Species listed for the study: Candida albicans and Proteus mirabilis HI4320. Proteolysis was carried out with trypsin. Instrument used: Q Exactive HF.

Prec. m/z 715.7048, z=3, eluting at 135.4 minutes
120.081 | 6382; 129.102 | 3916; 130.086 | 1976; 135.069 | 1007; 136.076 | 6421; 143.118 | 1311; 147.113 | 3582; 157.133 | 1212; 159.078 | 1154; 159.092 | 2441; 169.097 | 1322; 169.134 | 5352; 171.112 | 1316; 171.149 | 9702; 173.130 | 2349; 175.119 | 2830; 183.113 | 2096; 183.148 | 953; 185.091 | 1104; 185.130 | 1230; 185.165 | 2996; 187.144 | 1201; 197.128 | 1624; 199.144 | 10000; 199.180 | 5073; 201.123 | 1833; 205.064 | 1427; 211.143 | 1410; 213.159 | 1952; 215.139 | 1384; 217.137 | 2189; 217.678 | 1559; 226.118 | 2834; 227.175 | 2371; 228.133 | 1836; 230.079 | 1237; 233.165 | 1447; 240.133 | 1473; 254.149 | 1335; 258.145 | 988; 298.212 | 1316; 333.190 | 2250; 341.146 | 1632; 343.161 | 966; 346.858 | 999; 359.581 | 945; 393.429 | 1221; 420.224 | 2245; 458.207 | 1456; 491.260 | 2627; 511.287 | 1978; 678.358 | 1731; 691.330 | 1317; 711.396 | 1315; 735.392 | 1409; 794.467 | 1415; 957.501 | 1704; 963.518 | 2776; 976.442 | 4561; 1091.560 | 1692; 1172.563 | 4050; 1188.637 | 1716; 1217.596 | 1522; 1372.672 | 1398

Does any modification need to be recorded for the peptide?
Yes: oxidation on M8.

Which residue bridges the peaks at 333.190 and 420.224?
That is a gap of 87.034, so it matches serine (S) (residue mass 87.032).

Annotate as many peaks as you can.
129.10 -> y1-H2O, 130.09 -> y1-NH3, 147.11 -> y1, 159.09 -> imm. W, 171.15 -> a2, 199.14 -> b2, 228.13 -> int(GLG), 240.13 -> int(VTG-H2O), 254.15 -> int(PVG), 258.15 -> int(VTG), 298.21 -> b3, 333.19 -> y2, 420.22 -> y3, 491.26 -> y4, 691.33 -> y6, 976.44 -> y9, 1172.56 -> y11, 1372.67 -> y13

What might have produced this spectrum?
1. VVVTGLGM[Oxidation]LSPVGNNAEASWK | confident, 99%

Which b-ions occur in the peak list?
b2 and b3.

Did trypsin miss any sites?
No missed cleavages.

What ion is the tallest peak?
The peak at m/z 199.144 belongs to b2, i.e. the first 2 residues (VV), charge 1+.

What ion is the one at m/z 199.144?
The annotation at m/z 199.144 is b2, which stands for the first 2 residues (VV), charge 1+.